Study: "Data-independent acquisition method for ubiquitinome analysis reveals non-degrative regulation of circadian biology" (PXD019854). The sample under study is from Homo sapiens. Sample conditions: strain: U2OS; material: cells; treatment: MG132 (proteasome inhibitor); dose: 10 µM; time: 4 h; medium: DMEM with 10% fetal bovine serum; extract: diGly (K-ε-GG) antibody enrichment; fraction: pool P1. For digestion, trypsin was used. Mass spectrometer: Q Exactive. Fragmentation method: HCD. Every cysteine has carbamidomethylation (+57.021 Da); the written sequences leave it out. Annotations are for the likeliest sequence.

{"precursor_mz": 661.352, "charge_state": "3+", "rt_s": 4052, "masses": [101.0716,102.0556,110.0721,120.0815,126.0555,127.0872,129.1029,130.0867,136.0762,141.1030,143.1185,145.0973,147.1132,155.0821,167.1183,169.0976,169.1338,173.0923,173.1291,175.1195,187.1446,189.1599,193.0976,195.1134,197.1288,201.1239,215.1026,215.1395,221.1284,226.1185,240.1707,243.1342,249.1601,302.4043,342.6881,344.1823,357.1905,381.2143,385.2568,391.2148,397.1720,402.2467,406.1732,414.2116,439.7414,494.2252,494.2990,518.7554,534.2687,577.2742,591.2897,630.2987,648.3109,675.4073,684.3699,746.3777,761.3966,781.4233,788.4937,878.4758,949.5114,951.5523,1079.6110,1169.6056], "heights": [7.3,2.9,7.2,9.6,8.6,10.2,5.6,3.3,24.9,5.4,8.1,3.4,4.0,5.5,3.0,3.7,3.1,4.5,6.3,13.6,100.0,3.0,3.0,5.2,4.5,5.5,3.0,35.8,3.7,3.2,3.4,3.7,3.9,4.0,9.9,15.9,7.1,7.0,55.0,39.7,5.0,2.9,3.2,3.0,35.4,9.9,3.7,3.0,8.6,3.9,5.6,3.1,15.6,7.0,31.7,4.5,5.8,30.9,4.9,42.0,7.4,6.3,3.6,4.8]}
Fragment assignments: 175.1195: y1 +R, 385.2568: y3 +PL, 684.3699: y6 +PSD, 342.6881: y6²⁺, 781.4233: y7 +P, 391.2148: y7²⁺, 878.4758: y8 +P, 439.7414: y8²⁺, 949.5114: y9 +A, 1169.6056: y11 +GY, 215.1395: b2 +TI, 344.1823: b3 +E, 197.1288: b2-H2O, 187.1446: a2, 141.1030: internal-AP-CO, 167.1183: internal-PP-CO, 169.0976: internal-AP, 195.1134: internal-PP, 243.1342: internal-IE, 357.1905: internal-GGK[+114.0429], 397.1720: internal-PPSD, 414.2116: internal-GGK[+114.0429]G, 494.2252: internal-PPPSD, 534.2687: internal-K[+114.0429]GYA, 102.0556: Imm-E, 136.0762: Imm-Y
Assignment: TIELGGK[+114.0429]GYAPPPSDPLR
Confidence in the match: secure
Lower-ranked matches: -
Modifications: a diglycine remnant of ubiquitin on K7
Elemental formula: C88H140N24O28
Calculated monoisotopic mass: 1981.0269 Da